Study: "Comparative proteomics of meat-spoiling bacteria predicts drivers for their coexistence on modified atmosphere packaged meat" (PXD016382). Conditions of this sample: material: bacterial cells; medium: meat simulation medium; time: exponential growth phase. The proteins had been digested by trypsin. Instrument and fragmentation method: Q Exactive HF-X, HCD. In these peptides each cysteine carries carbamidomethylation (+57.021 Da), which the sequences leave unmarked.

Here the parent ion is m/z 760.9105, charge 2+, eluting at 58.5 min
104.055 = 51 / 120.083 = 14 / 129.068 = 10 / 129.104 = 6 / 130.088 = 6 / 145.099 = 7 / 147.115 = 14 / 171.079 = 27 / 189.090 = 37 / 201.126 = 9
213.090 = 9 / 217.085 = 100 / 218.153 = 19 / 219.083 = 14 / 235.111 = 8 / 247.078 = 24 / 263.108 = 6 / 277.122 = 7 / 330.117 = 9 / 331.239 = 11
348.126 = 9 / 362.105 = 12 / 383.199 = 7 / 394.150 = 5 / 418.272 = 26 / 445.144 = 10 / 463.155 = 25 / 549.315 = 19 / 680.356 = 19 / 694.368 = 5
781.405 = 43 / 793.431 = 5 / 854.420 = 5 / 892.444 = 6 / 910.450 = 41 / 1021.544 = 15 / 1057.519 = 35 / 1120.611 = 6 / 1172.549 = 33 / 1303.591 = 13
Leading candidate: EVTAVDLVN[Deamidated]AVYAR
Match confidence: 0.40
Neutral mass: 1519.806 Da
Fragment ions: 201.13 is a2 | 383.20 is b4-H2O | 793.43 is y7 | 1021.54 is y9 | 1120.61 is y10